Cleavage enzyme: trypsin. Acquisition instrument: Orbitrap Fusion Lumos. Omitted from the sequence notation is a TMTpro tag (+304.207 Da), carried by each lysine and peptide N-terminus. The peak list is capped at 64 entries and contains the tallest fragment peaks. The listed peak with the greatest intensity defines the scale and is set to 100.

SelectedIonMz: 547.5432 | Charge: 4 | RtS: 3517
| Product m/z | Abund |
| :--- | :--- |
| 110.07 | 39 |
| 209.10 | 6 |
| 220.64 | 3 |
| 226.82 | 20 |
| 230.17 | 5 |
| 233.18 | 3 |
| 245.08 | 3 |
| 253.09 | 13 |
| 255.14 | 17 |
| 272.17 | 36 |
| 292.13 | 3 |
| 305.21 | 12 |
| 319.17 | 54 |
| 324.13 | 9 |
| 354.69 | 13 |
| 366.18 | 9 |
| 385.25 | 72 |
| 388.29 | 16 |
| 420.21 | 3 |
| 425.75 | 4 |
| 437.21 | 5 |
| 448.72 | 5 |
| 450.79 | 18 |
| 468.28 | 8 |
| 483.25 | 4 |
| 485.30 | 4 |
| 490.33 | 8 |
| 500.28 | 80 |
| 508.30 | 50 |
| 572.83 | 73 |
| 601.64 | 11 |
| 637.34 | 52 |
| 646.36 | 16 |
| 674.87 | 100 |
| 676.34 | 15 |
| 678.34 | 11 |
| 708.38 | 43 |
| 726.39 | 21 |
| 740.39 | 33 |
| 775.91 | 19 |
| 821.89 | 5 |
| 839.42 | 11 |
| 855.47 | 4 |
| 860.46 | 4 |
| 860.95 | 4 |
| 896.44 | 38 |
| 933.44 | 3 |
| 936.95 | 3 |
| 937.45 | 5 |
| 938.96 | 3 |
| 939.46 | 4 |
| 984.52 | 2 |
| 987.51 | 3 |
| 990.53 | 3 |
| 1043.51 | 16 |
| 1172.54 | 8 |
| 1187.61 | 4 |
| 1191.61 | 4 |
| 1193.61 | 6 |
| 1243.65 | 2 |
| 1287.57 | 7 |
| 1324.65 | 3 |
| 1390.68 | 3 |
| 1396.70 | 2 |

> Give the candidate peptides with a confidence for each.
  YKDEFGMAHDIPR, probability 0.99

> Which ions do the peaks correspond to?
110.07 immonium H, 209.10 int AH, 245.08 int DE, 253.09 int HD, 255.14 y2-NH3+, 272.17 y2+, 305.21 intact tag, 319.17 y5++, 324.13 int AHD, 354.69 y6++, 366.18 int HDI, 385.25 y3+, 420.21 y7++, 437.21 int AHDI, 448.72 y8++, 450.79 b2++, 468.28 b1+, 483.25 y4-NH3+, 500.28 y4+, 508.30 b3++, 572.83 b4++, 601.64 b10+++, 637.34 y5+, 646.36 b5++, 674.87 b6++, 708.38 y6+, 740.39 b7++, 775.91 b8++, 839.42 y7+, 896.44 y8+, 1043.51 y9+, 1172.54 y10+, 1287.57 y11+

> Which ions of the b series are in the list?
b1, b2, b3, b4, b5, b6, b7, b8 and b10.

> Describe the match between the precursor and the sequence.
Error -0.1 ppm vs. calculated m/z 547.5433.

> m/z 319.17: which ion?
That's y5++ at m/z 319.17, in other words the last 5 residues (HDIPR), charge 2+.